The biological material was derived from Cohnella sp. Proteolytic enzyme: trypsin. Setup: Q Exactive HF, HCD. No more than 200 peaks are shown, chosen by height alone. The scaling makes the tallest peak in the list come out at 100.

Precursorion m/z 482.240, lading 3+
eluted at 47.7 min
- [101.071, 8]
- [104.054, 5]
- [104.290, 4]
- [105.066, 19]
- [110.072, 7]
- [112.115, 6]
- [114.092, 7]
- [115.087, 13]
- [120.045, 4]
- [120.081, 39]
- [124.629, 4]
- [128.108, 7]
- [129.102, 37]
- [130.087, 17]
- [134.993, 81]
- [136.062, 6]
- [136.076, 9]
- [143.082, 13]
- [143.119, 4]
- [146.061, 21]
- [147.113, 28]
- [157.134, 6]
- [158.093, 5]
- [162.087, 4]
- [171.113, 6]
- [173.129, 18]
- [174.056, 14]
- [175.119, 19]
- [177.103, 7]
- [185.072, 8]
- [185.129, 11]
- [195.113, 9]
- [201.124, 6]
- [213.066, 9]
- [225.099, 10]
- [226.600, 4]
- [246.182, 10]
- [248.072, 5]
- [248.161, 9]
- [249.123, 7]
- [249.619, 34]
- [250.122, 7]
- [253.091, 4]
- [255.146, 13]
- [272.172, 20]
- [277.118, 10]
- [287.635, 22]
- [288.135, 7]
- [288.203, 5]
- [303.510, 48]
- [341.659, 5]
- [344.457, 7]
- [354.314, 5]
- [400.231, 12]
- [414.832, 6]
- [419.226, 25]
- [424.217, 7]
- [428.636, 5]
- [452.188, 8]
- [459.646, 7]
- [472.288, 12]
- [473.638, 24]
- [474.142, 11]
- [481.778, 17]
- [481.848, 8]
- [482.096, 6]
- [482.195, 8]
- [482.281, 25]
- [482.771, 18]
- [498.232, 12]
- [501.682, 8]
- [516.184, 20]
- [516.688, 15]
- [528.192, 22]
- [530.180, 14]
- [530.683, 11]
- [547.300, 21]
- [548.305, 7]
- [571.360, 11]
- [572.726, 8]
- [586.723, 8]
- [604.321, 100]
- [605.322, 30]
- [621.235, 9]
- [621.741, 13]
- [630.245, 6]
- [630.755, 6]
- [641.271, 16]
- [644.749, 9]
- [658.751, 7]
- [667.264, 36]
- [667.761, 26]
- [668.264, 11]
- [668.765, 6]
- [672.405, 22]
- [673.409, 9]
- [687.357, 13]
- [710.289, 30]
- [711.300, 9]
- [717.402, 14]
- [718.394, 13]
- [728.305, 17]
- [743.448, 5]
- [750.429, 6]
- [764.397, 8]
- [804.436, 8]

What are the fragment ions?
604.32 y(5)+; 120.08 immonium F; 605.32 y(5)+ isotope; 710.29 b(7)-H2O+; 528.19 b(5)+; 547.30 y(4)+; 272.17 y(2)+; 175.12 y(1)+; 728.31 b(7)+; 641.27 b(6)+; 717.40 y(6)+; 255.15 y(2)-NH3+; 400.23 y(3)+; 225.10 b(2)+; 804.44 y(7)+; 101.07 immonium Q; 110.07 immonium H; 548.31 y(4)+ isotope; 104.05 immonium M; 158.09 y(1)-NH3+

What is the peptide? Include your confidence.
SHDGMLSIGFQPR (confident)

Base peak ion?
m/z 604.321 is y(5)+: the last 5 residues (GFQPR), charge 1+.

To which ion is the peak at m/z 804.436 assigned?
m/z 804.436 represents y(7)+, namely the last 7 residues (SIGFQPR), charge 1+.

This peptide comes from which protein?
Gfo/Idh/MocA family oxidoreductase (KB449_20855, A0ABT6TKQ2, Cohnella hashimotonis), residues 117 to 129.

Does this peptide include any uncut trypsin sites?
No site was missed.